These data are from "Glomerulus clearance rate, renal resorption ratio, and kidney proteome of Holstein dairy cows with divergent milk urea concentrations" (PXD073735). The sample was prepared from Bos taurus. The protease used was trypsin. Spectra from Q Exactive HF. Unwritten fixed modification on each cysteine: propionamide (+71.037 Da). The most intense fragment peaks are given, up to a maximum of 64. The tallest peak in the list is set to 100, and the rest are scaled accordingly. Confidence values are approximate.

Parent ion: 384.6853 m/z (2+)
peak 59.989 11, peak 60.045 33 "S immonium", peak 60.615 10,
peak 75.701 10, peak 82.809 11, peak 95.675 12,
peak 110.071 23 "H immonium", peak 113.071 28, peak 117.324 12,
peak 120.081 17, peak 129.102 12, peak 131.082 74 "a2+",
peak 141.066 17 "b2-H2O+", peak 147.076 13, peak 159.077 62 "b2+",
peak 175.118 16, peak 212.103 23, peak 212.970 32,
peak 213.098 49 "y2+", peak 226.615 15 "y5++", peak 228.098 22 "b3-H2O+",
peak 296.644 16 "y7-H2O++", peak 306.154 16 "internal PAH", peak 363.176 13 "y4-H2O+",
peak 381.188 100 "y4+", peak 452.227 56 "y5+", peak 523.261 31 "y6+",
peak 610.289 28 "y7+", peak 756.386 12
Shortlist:
#1 ASSAAPAHG | 0.99
Mods: none
Chemical formula: C31H49N11O12
Monoisotopic mass: 767.3562 Da
Explained intensity: 72%
Bond coverage: 5 of 8
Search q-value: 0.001
Protein match: ATP synthase F(0) complex subunit j, mitochondrial (ATP5MJ, P14790)
Species: Bos taurus
Termini: one end was not made by the enzyme
Residues the ladder does not order: A1-S2, P6-A7, H8-G9